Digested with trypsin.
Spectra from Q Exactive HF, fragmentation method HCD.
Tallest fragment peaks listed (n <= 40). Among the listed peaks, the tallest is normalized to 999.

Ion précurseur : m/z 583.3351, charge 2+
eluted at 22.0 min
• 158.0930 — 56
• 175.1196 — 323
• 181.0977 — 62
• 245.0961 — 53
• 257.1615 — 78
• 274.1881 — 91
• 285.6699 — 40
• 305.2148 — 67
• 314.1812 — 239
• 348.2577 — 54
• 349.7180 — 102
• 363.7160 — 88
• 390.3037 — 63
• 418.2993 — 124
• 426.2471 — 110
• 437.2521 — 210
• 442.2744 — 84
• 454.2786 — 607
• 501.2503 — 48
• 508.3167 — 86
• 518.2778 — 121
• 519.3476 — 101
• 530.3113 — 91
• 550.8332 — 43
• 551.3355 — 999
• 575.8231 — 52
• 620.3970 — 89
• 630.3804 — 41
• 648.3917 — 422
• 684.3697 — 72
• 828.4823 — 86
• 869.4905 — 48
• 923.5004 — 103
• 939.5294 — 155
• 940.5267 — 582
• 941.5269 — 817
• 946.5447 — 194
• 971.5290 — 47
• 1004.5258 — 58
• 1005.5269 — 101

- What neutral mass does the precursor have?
  1164.656 Da [(m/z − 1.00728) × 2].

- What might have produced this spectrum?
  (tmtpro)-LTEPM(ox)VR [99%]

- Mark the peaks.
  158.0930 -> y1-17, 175.1196 -> y1, 257.1615 -> y2-17, 274.1881 -> y2, 305.2148 -> whole tag, 390.3037 -> a1, 418.2993 -> b1, 454.2786 -> y4-64, 501.2503 -> y4-17, 518.2778 -> y4, 519.3476 -> b2, 551.3355 -> precursor-64^2+, 620.3970 -> a3, 630.3804 -> b3-18, 648.3917 -> b3, 684.3697 -> y6-64, 828.4823 -> b5-64

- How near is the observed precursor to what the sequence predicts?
  Using the theoretical m/z of 583.3321, one obtains an error of +5.1 ppm.

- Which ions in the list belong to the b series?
  b1, b2 and b3.